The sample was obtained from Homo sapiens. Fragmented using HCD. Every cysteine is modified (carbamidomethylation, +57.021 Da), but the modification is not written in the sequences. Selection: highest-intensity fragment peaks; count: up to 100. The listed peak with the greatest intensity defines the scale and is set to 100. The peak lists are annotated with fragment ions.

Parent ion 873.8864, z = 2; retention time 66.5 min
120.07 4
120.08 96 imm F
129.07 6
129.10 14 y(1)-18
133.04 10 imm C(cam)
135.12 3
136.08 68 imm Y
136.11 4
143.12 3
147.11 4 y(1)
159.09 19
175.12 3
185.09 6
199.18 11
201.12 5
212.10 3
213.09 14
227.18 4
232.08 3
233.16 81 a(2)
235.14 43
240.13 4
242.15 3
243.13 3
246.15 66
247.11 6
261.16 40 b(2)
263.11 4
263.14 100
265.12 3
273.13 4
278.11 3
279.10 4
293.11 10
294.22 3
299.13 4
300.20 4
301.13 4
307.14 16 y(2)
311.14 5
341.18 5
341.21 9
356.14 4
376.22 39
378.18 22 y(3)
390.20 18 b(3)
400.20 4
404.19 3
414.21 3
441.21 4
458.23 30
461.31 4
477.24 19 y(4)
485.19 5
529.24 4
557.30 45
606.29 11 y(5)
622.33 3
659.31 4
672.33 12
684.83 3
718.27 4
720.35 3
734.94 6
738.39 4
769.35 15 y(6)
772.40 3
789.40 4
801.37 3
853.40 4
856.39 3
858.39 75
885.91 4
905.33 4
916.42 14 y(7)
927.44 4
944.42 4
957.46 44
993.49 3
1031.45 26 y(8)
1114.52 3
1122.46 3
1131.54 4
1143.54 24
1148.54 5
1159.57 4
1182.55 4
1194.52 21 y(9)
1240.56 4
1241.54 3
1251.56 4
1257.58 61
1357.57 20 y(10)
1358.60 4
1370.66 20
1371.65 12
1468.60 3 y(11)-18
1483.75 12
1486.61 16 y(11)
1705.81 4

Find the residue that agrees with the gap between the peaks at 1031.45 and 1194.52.
The difference is 163.07, which corresponds to tyrosine (Y), residue mass 163.06.

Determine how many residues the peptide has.
It has 13 residues.

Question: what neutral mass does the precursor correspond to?
A neutral mass of 1745.758 Da follows from (m/z − 1.00728) × 2.

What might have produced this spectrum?
#1 FLEYYDFYEVACK | 0.99

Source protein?
Ubiquitin-conjugating enzyme E2 Z (UBE2Z, Q9H832), residues 275 to 287.

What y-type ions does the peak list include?
y1, y2, y3, y4, y5, y6, y7, y8, y9, y10 and y11.